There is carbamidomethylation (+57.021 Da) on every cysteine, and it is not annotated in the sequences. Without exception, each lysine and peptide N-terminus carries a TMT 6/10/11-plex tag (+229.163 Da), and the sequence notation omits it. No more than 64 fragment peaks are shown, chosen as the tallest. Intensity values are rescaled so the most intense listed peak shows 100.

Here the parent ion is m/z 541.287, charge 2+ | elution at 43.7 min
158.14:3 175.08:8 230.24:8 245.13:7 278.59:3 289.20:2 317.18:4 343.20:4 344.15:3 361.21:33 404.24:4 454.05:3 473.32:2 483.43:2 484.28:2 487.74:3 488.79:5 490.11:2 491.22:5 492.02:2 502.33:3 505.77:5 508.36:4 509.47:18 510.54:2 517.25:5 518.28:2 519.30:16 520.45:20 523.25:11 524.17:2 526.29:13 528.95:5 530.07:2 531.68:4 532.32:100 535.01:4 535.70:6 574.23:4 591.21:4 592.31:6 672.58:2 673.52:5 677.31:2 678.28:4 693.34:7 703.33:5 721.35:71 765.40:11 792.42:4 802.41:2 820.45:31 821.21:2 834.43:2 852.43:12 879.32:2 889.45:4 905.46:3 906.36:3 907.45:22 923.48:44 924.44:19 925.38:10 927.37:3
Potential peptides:
1) SSSTEVSR	very strong
Modified residues: only the fixed ones; Calculated monoisotopic mass: 1080.5614 Da; Explained intensity: 56%; Bond coverage: 7 of 7; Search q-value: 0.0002; Neutral mass: 1080.559 Da
Labelled peaks: 158.14 (y1-NH3) | 175.08 (y1) | 245.13 (y2-NH3) | 289.20 (a1) | 317.18 (b1) | 343.20 (y3-H2O) | 361.21 (y3) | 404.24 (b2) | 491.22 (b3) | 492.02 (b3 M+1) | 532.32 (prec-H2O 2+) | 591.21 (y5) | 592.31 (b4) | 678.28 (y6) | 693.34 (a5) | 703.33 (b5-H2O) | 721.35 (b5) | 765.40 (y7) | 792.42 (a6) | 802.41 (b6-H2O) | 820.45 (b6) | 889.45 (b7-H2O) | 907.45 (b7)

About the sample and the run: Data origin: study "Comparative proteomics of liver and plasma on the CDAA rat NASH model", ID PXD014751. The sample material stems from Rattus norvegicus. Sample conditions: strain: Han Wistar (RjHan:WI); time: 12 weeks on diet; diet: CDAA and CSAA animals mixed in one TMT plex. Cleaved with trypsin. Instrument: Orbitrap Fusion Lumos, CID. Low-resolution MS/MS; allow 0.5 m/z on fragment masses.